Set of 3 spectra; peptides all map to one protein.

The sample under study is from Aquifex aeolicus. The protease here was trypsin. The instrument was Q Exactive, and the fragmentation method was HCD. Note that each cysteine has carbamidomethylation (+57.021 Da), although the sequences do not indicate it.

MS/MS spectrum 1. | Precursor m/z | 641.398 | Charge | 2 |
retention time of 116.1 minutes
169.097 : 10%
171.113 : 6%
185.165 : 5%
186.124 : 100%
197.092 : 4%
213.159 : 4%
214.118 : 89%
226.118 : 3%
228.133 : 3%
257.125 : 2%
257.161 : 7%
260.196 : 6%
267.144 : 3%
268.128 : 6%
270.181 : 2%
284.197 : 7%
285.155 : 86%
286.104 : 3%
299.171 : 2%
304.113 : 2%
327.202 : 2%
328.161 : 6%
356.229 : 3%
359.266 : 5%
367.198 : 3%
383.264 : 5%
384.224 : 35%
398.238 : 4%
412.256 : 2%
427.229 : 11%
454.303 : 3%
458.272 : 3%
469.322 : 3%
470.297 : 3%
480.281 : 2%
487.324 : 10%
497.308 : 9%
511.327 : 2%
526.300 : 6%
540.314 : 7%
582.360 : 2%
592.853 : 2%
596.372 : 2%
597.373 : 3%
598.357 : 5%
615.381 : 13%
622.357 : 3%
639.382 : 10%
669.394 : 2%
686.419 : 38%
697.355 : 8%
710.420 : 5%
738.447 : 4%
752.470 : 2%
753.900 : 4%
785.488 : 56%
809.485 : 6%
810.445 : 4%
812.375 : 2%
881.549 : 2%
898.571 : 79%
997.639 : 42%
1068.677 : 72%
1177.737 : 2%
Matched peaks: 260.196 (y2) | 359.266 (y3) | 487.324 (y4) | 615.381 (y5) | 686.419 (y6) | 785.488 (y7) | 898.571 (y8) | 997.639 (y9) | 1068.677 (y10) | 214.118 (b2) | 285.155 (b3) | 384.224 (b4) | 497.308 (b5) | 596.372 (b6) | 470.297 (y4-NH3) | 598.357 (y5-NH3) | 669.394 (y6-NH3) | 881.549 (y8-NH3) | 197.092 (b2-NH3) | 267.144 (b3-H2O) | 268.128 (b3-NH3) | 367.198 (b4-NH3) | 480.281 (b5-NH3) | 186.124 (a2) | 257.161 (a3) | 356.229 (a4) | 171.113 (internal-VA) | 185.165 (internal-VI-CO) | 213.159 (internal-VI) | 228.133 (internal-QV) | 257.125 (internal-QQ) | 270.181 (internal-VAV) | 284.197 (internal-AVI) | 299.171 (internal-VAQ) | 328.161 (internal-AQQ) | 383.264 (internal-VAVI) | 412.256 (internal-IVAQ) | 427.229 (internal-VAQQ)
Matches:
1. NVAVIVAQQVLK	90%
2. NVAVIVAQQVIK	10%

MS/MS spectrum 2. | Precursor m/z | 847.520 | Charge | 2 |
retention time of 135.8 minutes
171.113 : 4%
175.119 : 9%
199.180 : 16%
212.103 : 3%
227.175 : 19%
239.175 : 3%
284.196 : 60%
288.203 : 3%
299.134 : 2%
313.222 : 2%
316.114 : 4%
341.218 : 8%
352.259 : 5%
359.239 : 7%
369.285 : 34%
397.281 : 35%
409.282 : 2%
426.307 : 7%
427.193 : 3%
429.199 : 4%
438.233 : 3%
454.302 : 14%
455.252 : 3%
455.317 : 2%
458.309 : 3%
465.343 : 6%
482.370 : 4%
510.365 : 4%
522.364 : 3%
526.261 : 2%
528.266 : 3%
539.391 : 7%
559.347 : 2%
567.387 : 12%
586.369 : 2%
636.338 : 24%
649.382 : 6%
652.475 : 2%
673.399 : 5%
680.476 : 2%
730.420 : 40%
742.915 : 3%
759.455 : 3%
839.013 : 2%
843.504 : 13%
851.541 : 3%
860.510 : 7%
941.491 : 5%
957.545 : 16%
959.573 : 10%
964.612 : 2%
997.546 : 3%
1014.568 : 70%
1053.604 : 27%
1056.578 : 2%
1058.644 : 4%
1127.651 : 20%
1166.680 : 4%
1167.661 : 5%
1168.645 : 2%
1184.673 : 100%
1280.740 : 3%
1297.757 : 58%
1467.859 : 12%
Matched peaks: 175.119 (y1) | 288.203 (y2) | 359.239 (y3) | 458.309 (y4) | 586.369 (y5) | 673.399 (y6) | 730.420 (y7) | 843.504 (y8) | 957.545 (y9) | 1014.568 (y10) | 1127.651 (y11) | 1184.673 (y12) | 1297.757 (y13) | 649.382 (y13^2) | 1467.859 (y15) | 227.175 (b2) | 284.196 (b3) | 397.281 (b4) | 510.365 (b5) | 567.387 (b6) | 680.476 (b7) | 851.541 (b9) | 964.612 (b10) | 997.546 (y10-NH3) | 1280.740 (y13-NH3) | 199.180 (a2) | 369.285 (a4) | 482.370 (a5) | 539.391 (a6) | 652.475 (a7) | 839.013 (precursor-NH3^2) | 171.113 (internal-LG) | 341.218 (internal-GIIG)
Matches:
1. ILGIIGLGNIGSQVAIR	99%

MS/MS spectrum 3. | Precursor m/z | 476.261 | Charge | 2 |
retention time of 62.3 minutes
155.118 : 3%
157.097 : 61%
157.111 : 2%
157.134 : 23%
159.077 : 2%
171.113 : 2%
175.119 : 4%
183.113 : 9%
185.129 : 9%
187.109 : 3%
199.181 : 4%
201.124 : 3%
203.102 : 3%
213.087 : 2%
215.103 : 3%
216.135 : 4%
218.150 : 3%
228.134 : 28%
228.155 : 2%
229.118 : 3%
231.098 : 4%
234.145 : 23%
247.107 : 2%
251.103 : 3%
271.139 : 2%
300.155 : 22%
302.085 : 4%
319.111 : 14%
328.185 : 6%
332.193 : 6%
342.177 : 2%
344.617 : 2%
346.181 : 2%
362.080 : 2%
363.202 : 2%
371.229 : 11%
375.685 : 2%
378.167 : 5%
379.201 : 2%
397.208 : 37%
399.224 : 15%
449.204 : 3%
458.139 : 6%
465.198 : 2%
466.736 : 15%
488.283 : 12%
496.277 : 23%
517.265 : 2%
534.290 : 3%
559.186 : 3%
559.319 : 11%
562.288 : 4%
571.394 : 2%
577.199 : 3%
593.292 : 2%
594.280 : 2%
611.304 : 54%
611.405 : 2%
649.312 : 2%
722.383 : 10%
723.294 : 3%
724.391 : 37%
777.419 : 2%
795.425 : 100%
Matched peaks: 234.145 (y2) | 397.208 (y3) | 496.277 (y4) | 611.304 (y5) | 724.391 (y6) | 795.425 (y7) | 157.097 (b2) | 228.134 (b3) | 216.135 (y2-H2O) | 379.201 (y3-H2O) | 593.292 (y5-H2O) | 594.280 (y5-NH3) | 777.419 (y7-H2O) | 157.134 (internal-AL-CO) | 171.113 (internal-VA) | 185.129 (internal-AL) | 187.109 (internal-DV-CO) | 201.124 (internal-LD-CO) | 215.103 (internal-DV) | 229.118 (internal-LD) | 251.103 (internal-YS) | 300.155 (internal-ALD) | 328.185 (internal-LDV) | 378.167 (internal-DVY) | 399.224 (internal-VALD) | 465.198 (internal-DVYS)
Matches:
1. GVALDVYSK	99%

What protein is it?
D-3-phosphoglycerate dehydrogenase (serA, O67741).

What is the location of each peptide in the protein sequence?
ILGIIGLGNIGSQVAIR (143-159), GVALDVYSK (253-261), NVAVIVAQQVLK (297-308).

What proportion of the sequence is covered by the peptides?
7% of the protein: 38 of 533 residues.